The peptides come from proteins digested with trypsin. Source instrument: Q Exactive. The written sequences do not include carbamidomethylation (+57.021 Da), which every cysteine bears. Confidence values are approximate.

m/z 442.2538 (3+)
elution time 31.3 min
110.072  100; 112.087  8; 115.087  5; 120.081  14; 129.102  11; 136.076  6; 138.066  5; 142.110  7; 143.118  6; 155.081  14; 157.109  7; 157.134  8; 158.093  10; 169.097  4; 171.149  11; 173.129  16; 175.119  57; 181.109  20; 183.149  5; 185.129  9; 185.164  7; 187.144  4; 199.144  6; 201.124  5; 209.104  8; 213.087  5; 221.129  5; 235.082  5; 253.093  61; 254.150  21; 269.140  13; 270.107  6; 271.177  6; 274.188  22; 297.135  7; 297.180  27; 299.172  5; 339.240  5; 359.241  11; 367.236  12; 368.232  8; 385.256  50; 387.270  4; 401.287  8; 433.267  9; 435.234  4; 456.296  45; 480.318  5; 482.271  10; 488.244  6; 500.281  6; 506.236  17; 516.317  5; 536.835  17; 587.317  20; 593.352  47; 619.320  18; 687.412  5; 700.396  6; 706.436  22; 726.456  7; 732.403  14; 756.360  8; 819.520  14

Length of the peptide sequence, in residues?
Length: 12 residues.

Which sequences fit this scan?
HDPGVLLHAPLR
Estimated probability: 99%

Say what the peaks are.
110.072 (imm. H), 112.087 (imm. R-17), 155.081 (internal PG), 157.109 (y1-18), 158.093 (y1-17), 169.097 (internal AP), 175.119 (y1), 181.109 (internal HA-28), 209.104 (internal HA), 213.087 (internal DP), 235.082 (b2-18), 253.093 (b2), 254.150 (internal PGV), 270.107 (internal DPG), 271.177 (y2-17), 297.180 (y5^2), 367.236 (internal PGVL), 368.232 (y3-17), 385.256 (y3), 435.234 (b8^2), 456.296 (y4), 480.318 (internal PGVLL), 506.236 (b5), 536.835 (y10^2), 593.352 (y5), 619.320 (b6), 706.436 (y6), 732.403 (b7), 819.520 (y7)
Apparently also in the isolation window: RPIDLLR, charge 2, m/z 441.78; its peaks: 401.287 (y3), 482.271 (b4), 516.317 (y4), 726.456 (y6)